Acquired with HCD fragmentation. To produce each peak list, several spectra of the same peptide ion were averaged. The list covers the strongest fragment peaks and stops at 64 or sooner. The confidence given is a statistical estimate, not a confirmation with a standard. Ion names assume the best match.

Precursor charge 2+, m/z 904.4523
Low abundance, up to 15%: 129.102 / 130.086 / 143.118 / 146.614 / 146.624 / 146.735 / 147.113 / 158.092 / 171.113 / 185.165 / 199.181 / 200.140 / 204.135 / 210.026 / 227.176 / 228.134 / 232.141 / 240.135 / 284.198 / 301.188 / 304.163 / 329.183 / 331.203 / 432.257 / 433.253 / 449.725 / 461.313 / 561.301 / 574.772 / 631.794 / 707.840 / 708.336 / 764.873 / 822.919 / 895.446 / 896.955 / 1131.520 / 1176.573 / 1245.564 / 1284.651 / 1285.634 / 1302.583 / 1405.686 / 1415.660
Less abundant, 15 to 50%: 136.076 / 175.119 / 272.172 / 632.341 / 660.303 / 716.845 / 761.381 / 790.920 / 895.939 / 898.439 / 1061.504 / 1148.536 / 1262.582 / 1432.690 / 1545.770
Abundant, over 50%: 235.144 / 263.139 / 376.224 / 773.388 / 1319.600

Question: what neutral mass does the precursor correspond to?
1806.890 Da; that is (m/z − 1.00728) times 2.

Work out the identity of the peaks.
175.12 = y1 | 304.16 = y2 | 432.26 = y3 | 561.30 = y4 | 632.34 = y5 | 761.38 = y6 | 898.44 = y7 | 449.73 = y7++ | 1061.50 = y8 | 1148.54 = y9 | 574.77 = y9++ | 1262.58 = y10 | 631.79 = y10++ | 1319.60 = y11 | 660.30 = y11++ | 1432.69 = y12 | 716.85 = y12++ | 1545.77 = y13 | 773.39 = y13++ | 822.92 = y14++ | 263.14 = b2 | 376.22 = b3 | 1176.57 = b10 | 158.09 = y1-NH3 | 1302.58 = y11-NH3 | 1415.66 = y12-NH3 | 707.84 = y12-H2O++ | 708.34 = y12-NH3++ | 764.87 = y13-NH3++ | 235.14 = a2 | 895.45 = prec-H2O++ | 895.94 = prec-NH3++ | 143.12 = int(IG-CO) | 171.11 = int(IG) | 199.18 = int(LI-CO) | 227.18 = int(LI) | 284.20 = int(LIG) | 329.18 = int(AEK) | 136.08 = Imm-Y | 433.25 = y3 isotope

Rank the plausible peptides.
YVLIGNSYHEAEKER, probability 99%

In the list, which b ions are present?
b2, b3 and b10.

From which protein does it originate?
HTH-type transcriptional regulator GalS (galS, P25748), residues 91 to 105.